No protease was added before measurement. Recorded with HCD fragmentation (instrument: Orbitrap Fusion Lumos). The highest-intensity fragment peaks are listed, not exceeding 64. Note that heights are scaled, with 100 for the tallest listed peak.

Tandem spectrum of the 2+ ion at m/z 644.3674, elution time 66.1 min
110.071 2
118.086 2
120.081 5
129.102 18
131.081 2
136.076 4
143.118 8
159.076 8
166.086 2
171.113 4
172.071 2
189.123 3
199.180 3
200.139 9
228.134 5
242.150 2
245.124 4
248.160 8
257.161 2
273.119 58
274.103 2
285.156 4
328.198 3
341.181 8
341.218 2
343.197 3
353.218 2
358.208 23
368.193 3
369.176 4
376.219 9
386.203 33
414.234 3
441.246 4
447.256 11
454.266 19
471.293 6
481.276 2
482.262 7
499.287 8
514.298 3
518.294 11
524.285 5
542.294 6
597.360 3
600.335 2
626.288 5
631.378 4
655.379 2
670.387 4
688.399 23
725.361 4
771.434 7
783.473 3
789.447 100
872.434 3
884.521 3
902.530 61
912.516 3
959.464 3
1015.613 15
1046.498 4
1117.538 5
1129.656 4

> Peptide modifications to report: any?
No, nothing to report.

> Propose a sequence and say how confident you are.
TGNLITGLAAGAKT (prob. 99%)

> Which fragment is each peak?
{"y2": 248.160, "y4": 376.219, "y5": 447.256, "y6": 518.294, "y7": 631.378, "y8": 688.399, "y9": 789.447, "y10": 902.530, "y11": 1015.613, "y12": 1129.656, "b2": 159.076, "b3": 273.119, "b4": 386.203, "b5": 499.287, "b6": 600.335, "b10": 912.516, "y4-H2O": 358.208, "y8-H2O": 670.387, "y9-H2O": 771.434, "y10-H2O": 884.521, "b4-H2O": 368.193, "b4-NH3": 369.176, "b5-H2O": 481.276, "b5-NH3": 482.262, "a2": 131.081, "a3": 245.124, "a5": 471.293, "int GL-CO": 143.118, "int GL": 171.113, "int GN": 172.071, "int AK": 200.139, "int NL": 228.134, "int GLA": 242.150, "int GAK": 257.161, "int GNL": 285.156, "int AGAK": 328.198, "int NLI": 341.218, "int TGLA": 343.197}

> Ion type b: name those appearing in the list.
b2, b3, b4, b5, b6 and b10.

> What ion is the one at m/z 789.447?
Identity of m/z 789.447: y9 - the last 9 residues (TGLAAGAKT), charge 1+.

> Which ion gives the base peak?
That peak, m/z 789.447, is y9: the last 9 residues (TGLAAGAKT), charge 1+.